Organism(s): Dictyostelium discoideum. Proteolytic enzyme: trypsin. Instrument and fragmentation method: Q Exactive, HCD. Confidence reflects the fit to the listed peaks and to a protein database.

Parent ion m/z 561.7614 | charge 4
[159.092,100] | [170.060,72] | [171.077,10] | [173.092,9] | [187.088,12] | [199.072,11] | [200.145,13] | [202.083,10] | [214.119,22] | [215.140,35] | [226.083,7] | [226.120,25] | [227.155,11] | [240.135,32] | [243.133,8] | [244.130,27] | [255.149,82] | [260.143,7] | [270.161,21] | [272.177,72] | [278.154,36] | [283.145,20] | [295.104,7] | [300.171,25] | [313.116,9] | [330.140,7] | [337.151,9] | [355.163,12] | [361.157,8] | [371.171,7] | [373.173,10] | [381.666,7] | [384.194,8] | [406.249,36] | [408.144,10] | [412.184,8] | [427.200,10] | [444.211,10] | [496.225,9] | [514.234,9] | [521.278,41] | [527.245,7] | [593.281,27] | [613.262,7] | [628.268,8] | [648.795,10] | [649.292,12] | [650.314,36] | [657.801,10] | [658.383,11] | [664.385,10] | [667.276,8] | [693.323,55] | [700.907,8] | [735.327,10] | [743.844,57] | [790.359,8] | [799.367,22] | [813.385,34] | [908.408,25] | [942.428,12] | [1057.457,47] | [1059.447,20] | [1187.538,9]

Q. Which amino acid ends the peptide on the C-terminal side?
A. It is lysine (K).

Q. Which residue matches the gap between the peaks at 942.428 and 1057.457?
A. Difference 115.029, in line with aspartate (D) (residue mass 115.027).

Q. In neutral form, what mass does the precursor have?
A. It is 2243.016 Da, since (m/z − 1.00728) × 4 gives that value.

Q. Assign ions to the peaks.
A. immonium W (159.09), a2 (272.18), y12²⁺ (743.84), y11²⁺ (693.32), y8 (1057.46), y4 (521.28), y2 (278.15), y3 (406.25), y5 (650.31), int. LE-CO (215.14), y6 (813.39), int. KD (244.13), y9²⁺ (593.28), b2 (300.17), y15²⁺ (908.41), y13-NH3²⁺ (799.37), y7 (942.43), y10-NH3²⁺ (649.29), int. EKD-H2O (355.16), int. SN (202.08), int. LESN (444.21), y10²⁺ (657.80), int. DEY (408.14), y10-H2O²⁺ (648.80), int. EKD (373.17), y12-NH3²⁺ (735.33), int. TA (173.09), y12³⁺ (496.23), int. LE (243.13), y2-H2O (260.14), b5-NH3 (613.26), int. SNQ (330.14)

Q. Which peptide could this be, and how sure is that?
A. WLESNQTAEKDEYEDKMK - 99%

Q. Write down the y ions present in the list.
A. y2, y3, y4, y5, y6, y7, y8, y9, y10, y11, y12 and y15.

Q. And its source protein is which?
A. Heat shock cognate 70 kDa protein 1 (hspB, P36415), residues 578 to 595.

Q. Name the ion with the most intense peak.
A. For m/z 159.092, the assignment is immonium W: the immonium ion of tryptophan.

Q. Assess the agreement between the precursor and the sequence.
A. Calculation gives m/z 561.7586, hence an error of +5.0 ppm.